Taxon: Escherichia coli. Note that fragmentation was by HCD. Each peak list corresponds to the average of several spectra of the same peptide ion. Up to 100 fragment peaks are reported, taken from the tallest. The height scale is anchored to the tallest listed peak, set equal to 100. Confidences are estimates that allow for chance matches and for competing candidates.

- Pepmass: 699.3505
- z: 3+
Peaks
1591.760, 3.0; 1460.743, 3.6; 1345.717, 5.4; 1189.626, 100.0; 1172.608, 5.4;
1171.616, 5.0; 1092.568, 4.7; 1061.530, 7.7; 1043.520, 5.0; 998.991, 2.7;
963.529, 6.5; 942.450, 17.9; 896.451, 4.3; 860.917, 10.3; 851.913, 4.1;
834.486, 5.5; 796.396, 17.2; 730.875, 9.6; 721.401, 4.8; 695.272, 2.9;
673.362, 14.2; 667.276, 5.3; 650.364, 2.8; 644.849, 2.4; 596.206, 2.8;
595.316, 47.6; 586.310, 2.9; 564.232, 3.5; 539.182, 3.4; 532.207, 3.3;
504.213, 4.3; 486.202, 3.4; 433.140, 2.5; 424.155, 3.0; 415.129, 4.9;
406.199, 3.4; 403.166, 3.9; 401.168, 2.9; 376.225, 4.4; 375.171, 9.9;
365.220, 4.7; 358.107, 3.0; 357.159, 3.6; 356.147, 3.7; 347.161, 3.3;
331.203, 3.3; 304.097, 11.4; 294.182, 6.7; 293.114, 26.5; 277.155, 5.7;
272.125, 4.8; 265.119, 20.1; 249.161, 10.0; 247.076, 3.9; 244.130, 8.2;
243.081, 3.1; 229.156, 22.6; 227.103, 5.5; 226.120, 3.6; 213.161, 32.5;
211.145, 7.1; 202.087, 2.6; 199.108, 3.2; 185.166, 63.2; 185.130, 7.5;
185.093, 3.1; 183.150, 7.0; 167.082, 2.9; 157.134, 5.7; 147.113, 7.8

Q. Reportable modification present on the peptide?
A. No, none.

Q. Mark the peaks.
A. {"y1+ +K": 147.113, "y2+ +F": 294.182, "y3+ +A": 365.220, "y5+ +RE": 650.364, "y6+ +A": 721.401, "y7+ +L": 834.486, "y8+ +E": 963.529, "y9+ +E": 1092.568, "y10+ +P": 1189.626, "y10++": 595.316, "y11++ +V": 644.849, "y12+ +G": 1345.717, "y12++": 673.362, "y13+ +D": 1460.743, "y13++": 730.875, "y14++ +M": 796.396, "y15++ +E": 860.917, "y16++ +Y": 942.450, "y17++ +L": 998.991, "b2+ +VL": 213.161, "b3+ +Y": 376.225, "y2-NH3+": 277.155, "y10-H2O+": 1171.616, "y10-NH3+": 1172.608, "y10-H2O++": 586.310, "y15-H2O++": 851.913, "a2+": 185.166, "int. LA-CO": 157.134, "int. LA": 185.130, "int. PE-CO": 199.108, "int. PE": 227.103, "int. MD": 247.076, "int. YE-CO": 265.119, "int. DGV": 272.125, "int. YE": 293.114, "int. MDG": 304.097, "int. PEE": 356.147, "int. MDGV": 403.166, "int. LYE": 406.199, "int. YEM": 424.155, "int. EMDG": 433.140, "int. YEMD": 539.182}

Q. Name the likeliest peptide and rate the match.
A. VLYEMDGVPEELAREAFK - 0.99

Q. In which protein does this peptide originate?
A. Large ribosomal subunit protein uL16 (rplP, P0ADY7), residues 101 to 118.

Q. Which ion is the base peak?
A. Ion: y10+. m/z: 1189.626. Corresponds to the last 10 residues (PEELAREAFK), charge 1+.

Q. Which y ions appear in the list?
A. y1, y2, y3, y5, y6, y7, y8, y9, y10, y11, y12, y13, y14, y15, y16 and y17.

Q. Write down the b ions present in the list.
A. b2 and b3.